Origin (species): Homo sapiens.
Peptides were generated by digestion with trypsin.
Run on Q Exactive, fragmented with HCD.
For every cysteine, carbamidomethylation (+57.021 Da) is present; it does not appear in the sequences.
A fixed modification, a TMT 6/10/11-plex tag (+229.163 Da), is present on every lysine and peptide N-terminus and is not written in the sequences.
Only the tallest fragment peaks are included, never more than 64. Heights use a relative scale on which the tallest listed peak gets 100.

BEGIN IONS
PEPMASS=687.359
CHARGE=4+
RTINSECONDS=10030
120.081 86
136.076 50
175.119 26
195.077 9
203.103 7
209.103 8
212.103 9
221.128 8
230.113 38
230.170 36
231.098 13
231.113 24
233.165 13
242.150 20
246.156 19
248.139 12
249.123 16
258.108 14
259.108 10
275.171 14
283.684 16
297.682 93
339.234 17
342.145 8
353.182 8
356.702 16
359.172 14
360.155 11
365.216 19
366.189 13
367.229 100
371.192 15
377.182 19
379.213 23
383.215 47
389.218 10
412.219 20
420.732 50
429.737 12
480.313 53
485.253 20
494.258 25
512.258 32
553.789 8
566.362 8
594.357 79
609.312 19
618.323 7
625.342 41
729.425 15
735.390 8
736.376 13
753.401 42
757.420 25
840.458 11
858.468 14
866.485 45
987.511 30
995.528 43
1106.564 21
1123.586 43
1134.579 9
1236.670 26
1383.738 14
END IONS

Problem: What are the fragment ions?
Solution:
| m/z | ion |
|---|---|
| 175.119 | y1 |
| 246.156 | y2 |
| 383.215 | y3 |
| 512.258 | y4 |
| 625.342 | y5 |
| 753.401 | y6 |
| 866.485 | y7 |
| 995.528 | y8 |
| 1123.586 | y9 |
| 1236.670 | y10 |
| 1383.738 | y11 |
| 367.229 | b1 |
| 480.313 | b2 |
| 594.357 | b3 |
| 297.682 | b3++ |
| 757.420 | b4 |
| 379.213 | b4++ |
| 858.468 | b5 |
| 429.737 | b5++ |
| 987.511 | b6 |
| 494.258 | b6++ |
| 1134.579 | b7 |
| 618.323 | b8++ |
| 366.189 | y3-NH3 |
| 735.390 | y6-H2O |
| 736.376 | y6-NH3 |
| 1106.564 | y9-NH3 |
| 553.789 | y9-NH3++ |
| 840.458 | b5-H2O |
| 420.732 | b5-H2O++ |
| 485.253 | b6-H2O++ |
| 609.312 | b8-H2O++ |
| 339.234 | a1 |
| 566.362 | a3 |
| 729.425 | a4 |
| 203.103 | TE-CO internal |
| 209.103 | HA internal |
| 212.103 | TQ-H2O internal |
| 221.128 | FT-CO internal |
| 230.113 | TQ internal |
| 231.098 | TE internal |
| 231.113 | FT-H2O internal |
| 242.150 | LQ internal |
| 249.123 | FT internal |
| 258.108 | QE internal |
| 353.182 | LQE-H2O internal |
| 359.172 | FTQ-H2O internal |
| 371.192 | LQE internal |
| 377.182 | FTQ internal |
| 389.218 | QFL internal |
| 120.081 | immonium F |
| 136.076 | immonium Y |
| 230.170 | whole tag |

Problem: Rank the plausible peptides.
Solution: HLNYTEFTQFLQELQLEHAR
Confidence: 99%
Alternative assignments: none

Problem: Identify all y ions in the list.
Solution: y1, y2, y3, y4, y5, y6, y7, y8, y9, y10 and y11.

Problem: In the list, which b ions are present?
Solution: b1, b2, b3, b4, b5, b6, b7 and b8.